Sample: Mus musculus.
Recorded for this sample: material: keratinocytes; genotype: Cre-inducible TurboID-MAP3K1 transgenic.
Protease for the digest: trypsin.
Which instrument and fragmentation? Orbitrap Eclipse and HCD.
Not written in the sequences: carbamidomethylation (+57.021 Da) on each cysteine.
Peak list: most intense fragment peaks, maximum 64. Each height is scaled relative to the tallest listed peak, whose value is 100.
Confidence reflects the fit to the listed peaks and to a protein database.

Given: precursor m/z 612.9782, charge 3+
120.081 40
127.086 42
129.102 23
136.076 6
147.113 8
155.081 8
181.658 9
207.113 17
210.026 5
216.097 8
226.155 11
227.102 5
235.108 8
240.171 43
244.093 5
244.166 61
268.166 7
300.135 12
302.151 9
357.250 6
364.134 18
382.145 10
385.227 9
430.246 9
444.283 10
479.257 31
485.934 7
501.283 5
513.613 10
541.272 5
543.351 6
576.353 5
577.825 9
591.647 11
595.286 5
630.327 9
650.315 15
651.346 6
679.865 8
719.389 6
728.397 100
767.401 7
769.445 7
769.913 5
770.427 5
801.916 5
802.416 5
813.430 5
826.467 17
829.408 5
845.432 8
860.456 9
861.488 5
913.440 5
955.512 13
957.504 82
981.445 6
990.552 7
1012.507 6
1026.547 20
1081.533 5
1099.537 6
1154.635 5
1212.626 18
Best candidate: FSM[+15.9949]PGFKAEGPEVSLPK - almost certain
Molecular formula: C84H129N19O25S
Matched intensity: 62%
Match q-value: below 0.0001
Precursor neutral mass: 1835.913 Da
Residues whose order the peaks leave open: G5-F6, P11-E12
Fragment assignments: 147.113 [y1 +K]; 244.166 [y2 +P]; 357.250 [y3 +L]; 444.283 [y4 +S]; 543.351 [y5 +V]; 769.445 [y7 +PE]; 385.227 [y7^2]; 826.467 [y8 +G]; 955.512 [y9 +E]; 1026.547 [y10 +A]; 1154.635 [y11 +K]; 577.825 [y11^2]; 679.865 [y13^2 +GF]; 728.397 [y14^2 +P]; 485.934 [y14^3]; 801.916 [y15^2 +M[+15.9949]]; 845.432 [y16^2 +S]; 235.108 [b2 +FS]; 382.145 [b3 +M[+15.9949]]; 129.102 [y1-H2O]; 226.155 [y2-H2O]; 719.389 [y14-H2O^2]; 769.913 [y15-CH4SO^2]; 813.430 [y16-CH4SO^2]; 364.134 [b3-H2O]; 207.113 [a2]; 591.647 [prec-CH4SO^3]; 127.086 [int. PG-CO]; 155.081 [int. PG]; 227.102 [int. PE]; 302.151 [int. PGF]; 430.246 [int. PGFK]; 501.283 [int. PGFKA]; 630.327 [int. PGFKAE]; 120.081 [imm. F]; 802.416 [y15^2 iso1]